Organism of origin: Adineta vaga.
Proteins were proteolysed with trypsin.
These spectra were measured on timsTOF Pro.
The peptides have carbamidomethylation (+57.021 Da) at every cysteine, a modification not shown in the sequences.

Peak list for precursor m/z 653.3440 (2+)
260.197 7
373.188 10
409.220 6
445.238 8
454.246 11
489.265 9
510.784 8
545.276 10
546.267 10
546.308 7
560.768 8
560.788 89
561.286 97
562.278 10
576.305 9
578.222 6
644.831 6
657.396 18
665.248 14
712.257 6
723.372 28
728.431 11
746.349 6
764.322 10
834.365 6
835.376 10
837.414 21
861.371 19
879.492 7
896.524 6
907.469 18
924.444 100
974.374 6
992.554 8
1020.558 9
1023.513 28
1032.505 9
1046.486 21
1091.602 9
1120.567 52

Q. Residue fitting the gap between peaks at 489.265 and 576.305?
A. Between the peaks lies a gap of 87.040, matching serine (S), for which the residue mass is 87.032.

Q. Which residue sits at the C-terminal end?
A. Lysine (K).

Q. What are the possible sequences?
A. GKPVSNFSNDIK
Confidence: secure

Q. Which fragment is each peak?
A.
* 924.444 = y8
* 561.286 = y10²⁺+i
* 560.788 = y10²⁺
* 1120.567 = y10
* 723.372 = y6
* 1023.513 = y9
* 1046.486 = b10
* 837.414 = y7
* 545.276 = int(PVSNF)
* 576.305 = y5
* 489.265 = y4
* 260.197 = y2
* 644.831 = p-NH3²⁺
* 409.220 = b8²⁺

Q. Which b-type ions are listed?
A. b8 and b10.